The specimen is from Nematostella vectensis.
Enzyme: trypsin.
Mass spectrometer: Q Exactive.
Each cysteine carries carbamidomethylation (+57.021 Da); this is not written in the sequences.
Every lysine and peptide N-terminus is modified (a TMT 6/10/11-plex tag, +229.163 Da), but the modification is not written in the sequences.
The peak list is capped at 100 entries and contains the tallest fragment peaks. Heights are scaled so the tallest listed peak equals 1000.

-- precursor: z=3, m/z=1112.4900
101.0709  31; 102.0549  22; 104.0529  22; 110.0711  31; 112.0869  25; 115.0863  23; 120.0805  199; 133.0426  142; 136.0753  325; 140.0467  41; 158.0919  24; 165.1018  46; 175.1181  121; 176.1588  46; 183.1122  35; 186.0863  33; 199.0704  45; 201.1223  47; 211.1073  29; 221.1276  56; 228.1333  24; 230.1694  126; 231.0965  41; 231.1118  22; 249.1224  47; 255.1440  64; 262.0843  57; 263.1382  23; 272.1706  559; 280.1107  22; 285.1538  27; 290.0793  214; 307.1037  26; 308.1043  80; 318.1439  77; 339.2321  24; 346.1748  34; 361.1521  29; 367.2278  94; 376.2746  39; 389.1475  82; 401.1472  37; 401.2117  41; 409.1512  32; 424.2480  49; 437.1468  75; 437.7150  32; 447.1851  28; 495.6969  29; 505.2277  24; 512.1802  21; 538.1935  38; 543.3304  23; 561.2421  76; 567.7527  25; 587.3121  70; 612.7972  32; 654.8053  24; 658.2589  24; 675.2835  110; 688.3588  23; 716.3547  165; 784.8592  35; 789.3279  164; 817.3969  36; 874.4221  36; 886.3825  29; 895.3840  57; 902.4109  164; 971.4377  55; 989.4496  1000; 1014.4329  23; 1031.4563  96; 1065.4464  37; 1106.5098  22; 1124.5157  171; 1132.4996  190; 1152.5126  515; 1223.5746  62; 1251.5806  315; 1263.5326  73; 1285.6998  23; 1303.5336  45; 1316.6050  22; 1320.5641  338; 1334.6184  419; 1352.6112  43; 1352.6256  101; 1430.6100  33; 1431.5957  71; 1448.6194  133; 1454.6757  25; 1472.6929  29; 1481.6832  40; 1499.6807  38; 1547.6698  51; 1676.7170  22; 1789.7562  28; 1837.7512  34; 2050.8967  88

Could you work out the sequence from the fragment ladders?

The precursor ion (m/z 1112.4900, charge 3+) has a neutral mass of 3334.448 Da.

y series, read from the C-terminus, starting from water plus a proton (19.018):
y1 175.1181: +156.1003 = R
y2 272.1706: +97.0525 = P
y3 401.2117: +129.0411 = E
y4 561.2421: +160.0304 = C(+57.02)
y5 675.2835: +114.0414 = N
y6 789.3279: +114.0444 = N
y7 902.4109: +113.0830 = L/I
y8 1031.4563: +129.0454 = E
y9 1132.4996: +101.0433 = T
y10 1263.5326: +131.0330 = M
y11 1320.5641: +57.0315 = G
y12 1448.6194: +128.0553 = Q
y14 1676.7170: +228.0976 = possibly D + L/I, or E + V, or M + P, or N + N
What remains between the final y ion and the whole peptide (MH+)? 1658.74 = a gap, not read here

b ladder, starting at 1.007 for a proton, read from the N-terminus:
b1 367.2278: +366.2205 = H with the terminal +229.16
b2 424.2480: +57.0202 = G
b3 587.3121: +163.0641 = Y
b4 716.3547: +129.0426 = E
b5 817.3969: +101.0422 = T
b6 874.4221: +57.0252 = G
b7 989.4496: +115.0275 = D
b8 1152.5126: +163.0630 = Y
b9 1251.5806: +99.0680 = V
b10 1352.6256: +101.0450 = T
b11 1499.6807: +147.0551 = F

Joining the ladders at b 1499.6807 and y 1676.7170: 160.07 = C(+57.02)

These steps get as far as HGYETGDYVTFC{228.0976}QGMTELNNCEPR, leaving the gaps open. L stands for leucine or isoleucine, which have the same mass.

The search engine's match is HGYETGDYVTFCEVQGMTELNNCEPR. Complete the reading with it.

228.0976: EV, 228.111 by calculation
Peptide mass: 3334.453 Da (calculated).

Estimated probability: 0.99
Annotation: 101.0709 [Q immonium]; 102.0549 [E immonium]; 104.0529 [M immonium]; 110.0711 [H immonium]; 112.0869 [R-NH3 immonium]; 120.0805 [F immonium]; 133.0426 [C(cam) immonium]; 136.0753 [Y immonium]; 158.0919 [y1-NH3]; 175.1181 [y1]; 183.1122 [int VT-H2O]; 186.0863 [int QG]; 201.1223 [int VT]; 221.1276 [int TF-CO]; 228.1333 [int VQ]; 230.1694 [tag ion]; 231.0965 [int ET]; 231.1118 [int TF-H2O]; 249.1224 [int TF]; 255.1440 [y2-NH3]; 262.0843 [int CE-CO]; 263.1382 [int YV]; 272.1706 [y2]; 280.1107 [int FC-CO]; 285.1538 [b3-H2O++]; 290.0793 [int CE]; 308.1043 [int FC]; 339.2321 [a1]; 367.2278 [b1]; 389.1475 [int CEV]; 401.2117 [y3]; 409.1512 [int TFC]; 424.2480 [b2]; 437.1468 [int FCE]; 437.7150 [b6++]; 538.1935 [int TFCE]; 561.2421 [y4]; 567.7527 [b8-H2O++]; 587.3121 [b3]; 658.2589 [y5-NH3]; 675.2835 [y5]; 688.3588 [a4]; 716.3547 [b4]; 789.3279 [y6]; 817.3969 [b5]; 874.4221 [b6]; 902.4109 [y7]; 971.4377 [b7-H2O]; 989.4496 [b7]; 1014.4329 [y8-NH3]; 1031.4563 [y8]; 1124.5157 [a8]; 1132.4996 [y9]; 1152.5126 [b8]; 1251.5806 [b9]; 1263.5326 [y10]; 1303.5336 [y11-NH3]; 1320.5641 [y11]; 1334.6184 [b10-H2O]; 1352.6256 [b10]; 1430.6100 [y12-H2O]; 1431.5957 [y12-NH3]; 1448.6194 [y12]; 1481.6832 [b11-H2O]; 1499.6807 [b11]; 1676.7170 [y14]